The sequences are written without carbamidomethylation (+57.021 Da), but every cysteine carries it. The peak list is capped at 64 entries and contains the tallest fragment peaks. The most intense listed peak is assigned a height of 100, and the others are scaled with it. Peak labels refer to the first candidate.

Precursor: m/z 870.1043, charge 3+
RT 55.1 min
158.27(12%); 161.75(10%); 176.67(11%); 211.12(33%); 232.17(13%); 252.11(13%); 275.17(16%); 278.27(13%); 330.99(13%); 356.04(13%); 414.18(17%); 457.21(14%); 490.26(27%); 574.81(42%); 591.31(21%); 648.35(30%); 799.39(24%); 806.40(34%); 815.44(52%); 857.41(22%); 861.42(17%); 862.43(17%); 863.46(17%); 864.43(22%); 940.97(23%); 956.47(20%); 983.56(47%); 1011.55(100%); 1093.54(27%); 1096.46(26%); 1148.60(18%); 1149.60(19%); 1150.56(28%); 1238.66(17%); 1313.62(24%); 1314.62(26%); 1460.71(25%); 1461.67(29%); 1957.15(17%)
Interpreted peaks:
mz,ion
275.17,y(3) +GAK
490.26,y(5) +SQ
591.31,y(6) +T
857.41,y(8) +EH
956.47,y(9) +V
1093.54,y(10) +H
1150.56,y(11) +G
1313.62,y(12) +Y
1460.71,y(13) +F
799.39,y(14)++ +H
815.44,b(7)
1011.55,b(9) +PV
1148.60,b(10) +H
574.81,b(10)++
648.35,b(11)++ +F
940.97,b(16)++
211.12,b(2)-NH3
983.56,a(9)
864.43,prec-NH3+++
1149.60,b(10) 13C
1314.62,y(12) 13C
Potential peptides: {"ARPEFTLPVHFYGHVEHTSQGAK": "high"}
Formula: C119H174N34O33; Backbone bonds with an ion: 12 of 22; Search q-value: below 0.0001; Protein match: Glycogen phosphorylase, muscle form (PYGM, P11217); Position in protein: 193-215; Protein's organism: Homo sapiens; Measured neutral mass: 2607.291 Da; Order taken from the database: A1-L7, P8-V9, S19-Q20, G21-K23

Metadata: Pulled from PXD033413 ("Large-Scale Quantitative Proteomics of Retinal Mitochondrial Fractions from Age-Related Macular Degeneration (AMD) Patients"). Sampled organism(s): Homo sapiens. The sample: material: retinal pigment epithelium, organelle-enriched fraction; clinical group: early AMD (Minnesota Grading System stage 2). The digest was prepared with trypsin. Measured on Orbitrap Fusion Lumos.